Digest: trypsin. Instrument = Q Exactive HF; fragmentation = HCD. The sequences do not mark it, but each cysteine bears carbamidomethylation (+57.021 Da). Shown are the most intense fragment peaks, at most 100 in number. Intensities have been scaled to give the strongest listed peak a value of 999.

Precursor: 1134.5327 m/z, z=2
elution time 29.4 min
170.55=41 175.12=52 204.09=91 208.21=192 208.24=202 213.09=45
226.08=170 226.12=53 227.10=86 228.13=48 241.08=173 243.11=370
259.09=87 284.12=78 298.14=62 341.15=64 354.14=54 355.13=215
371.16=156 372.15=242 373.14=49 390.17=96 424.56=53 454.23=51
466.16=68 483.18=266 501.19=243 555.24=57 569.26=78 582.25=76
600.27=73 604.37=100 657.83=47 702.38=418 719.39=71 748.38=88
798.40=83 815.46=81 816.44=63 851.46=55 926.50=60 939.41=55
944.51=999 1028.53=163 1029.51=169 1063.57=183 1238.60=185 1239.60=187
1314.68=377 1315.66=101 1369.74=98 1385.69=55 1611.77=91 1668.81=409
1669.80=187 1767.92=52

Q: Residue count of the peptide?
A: Its length is 21 residues.

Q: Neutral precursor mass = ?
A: Subtract 1.00728 from the m/z and multiply the result by 2: 2267.051 Da.

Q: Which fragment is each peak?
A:
944.51 → y8
1668.81 → y16
243.11 → int NQ
483.18 → b4-18
501.19 → b4
372.15 → int ENQ
355.13 → b3-18
241.08 → b2-18
371.16 → int PASD
604.37 → y5
259.09 → b2
227.10 → int PE
284.12 → int GPE
569.26 → int PQDLD
582.25 → b5-18
600.27 → b5
719.39 → y6
341.15 → int DPQ
298.14 → int PEA
926.50 → y8-18
1385.69 → y13
226.12 → int PQ
373.14 → b3
228.13 → int QV
657.83 → y12^2+
213.09 → int DP

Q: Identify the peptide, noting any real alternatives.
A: EENQVGPEAPASDPQDLDTKK
Certainty: 0.99
Other possibilities: none

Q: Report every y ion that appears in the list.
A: y5, y6, y8, y12, y13 and y16.

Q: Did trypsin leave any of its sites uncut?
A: Uncut after K20; total 1.

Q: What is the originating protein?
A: Paralemmin-1 (PALM, A0ABI8A3Z7), residues 409 to 429.